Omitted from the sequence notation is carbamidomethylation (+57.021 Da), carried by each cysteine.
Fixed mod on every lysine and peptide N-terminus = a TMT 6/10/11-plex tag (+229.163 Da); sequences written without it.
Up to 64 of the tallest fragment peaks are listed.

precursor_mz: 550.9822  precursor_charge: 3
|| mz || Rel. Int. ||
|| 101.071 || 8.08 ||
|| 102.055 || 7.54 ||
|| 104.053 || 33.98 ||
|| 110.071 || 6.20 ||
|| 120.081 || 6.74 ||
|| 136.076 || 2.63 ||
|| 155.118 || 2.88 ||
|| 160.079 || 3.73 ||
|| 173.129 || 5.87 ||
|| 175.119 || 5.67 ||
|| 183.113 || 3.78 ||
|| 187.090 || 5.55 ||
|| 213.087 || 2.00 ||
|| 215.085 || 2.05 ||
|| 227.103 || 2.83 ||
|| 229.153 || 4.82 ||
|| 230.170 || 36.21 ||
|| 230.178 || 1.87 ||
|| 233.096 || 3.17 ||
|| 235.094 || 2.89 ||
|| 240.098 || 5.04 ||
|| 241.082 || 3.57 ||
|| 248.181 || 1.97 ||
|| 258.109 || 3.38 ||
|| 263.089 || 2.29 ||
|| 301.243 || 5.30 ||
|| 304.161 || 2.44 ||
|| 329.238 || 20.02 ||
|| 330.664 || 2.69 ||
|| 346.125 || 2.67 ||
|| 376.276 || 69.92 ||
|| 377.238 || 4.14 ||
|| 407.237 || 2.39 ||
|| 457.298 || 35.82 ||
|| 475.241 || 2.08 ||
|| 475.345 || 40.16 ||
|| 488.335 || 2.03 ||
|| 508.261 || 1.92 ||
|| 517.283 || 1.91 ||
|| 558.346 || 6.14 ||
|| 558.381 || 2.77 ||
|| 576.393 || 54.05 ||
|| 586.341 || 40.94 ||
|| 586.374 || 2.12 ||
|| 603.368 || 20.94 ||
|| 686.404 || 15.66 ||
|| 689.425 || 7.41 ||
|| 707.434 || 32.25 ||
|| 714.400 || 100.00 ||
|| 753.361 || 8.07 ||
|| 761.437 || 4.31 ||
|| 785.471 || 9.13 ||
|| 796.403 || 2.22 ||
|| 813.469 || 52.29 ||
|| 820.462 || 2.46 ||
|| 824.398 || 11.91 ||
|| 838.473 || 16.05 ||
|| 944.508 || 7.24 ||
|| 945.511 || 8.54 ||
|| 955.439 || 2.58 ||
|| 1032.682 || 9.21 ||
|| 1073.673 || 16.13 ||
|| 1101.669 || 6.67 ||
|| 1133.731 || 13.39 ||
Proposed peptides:
- VQEQVMMTVK - confident
Formula: C66[13C]8H129N15[15N]2O20S2 | Precursor mass error: -0.2 ppm | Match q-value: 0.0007 | Protein: Plakophilin-1 (PKP1, Q13835) | Residues: 41-50 | Observed mass: 1649.925 Da
Assigned peaks:
714.400 b4
376.276 y1
576.393 y3
813.469 b5
586.341 b3
475.345 y2
230.170 intact tag
457.298 b2
104.053 immonium M
707.434 y4
329.238 b1
838.473 y5
686.404 a4
785.471 a5
945.511 b6 isotope
101.071 immonium Q
102.055 immonium E
689.425 y4-H2O
944.508 b6
558.346 a3
301.243 a1
240.098 QE-H2O internal
258.109 QE internal
233.096 MT internal
235.094 MM-CO internal
558.381 y3-H2O
820.462 y5-H2O
263.089 MM internal
215.085 MT-H2O internal

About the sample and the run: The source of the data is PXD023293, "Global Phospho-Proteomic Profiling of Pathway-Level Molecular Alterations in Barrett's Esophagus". The sample analysed here came from Homo sapiens. Sample conditions: material: esophageal biopsy; multiplexed: Barrett's esophagus, paired adjacent normal and non-Barrett's control biopsies. The protease here was trypsin. Measurements were performed with Q Exactive HF-X as the instrument. Charge deconvolution was applied to those fragments whose charge was readable.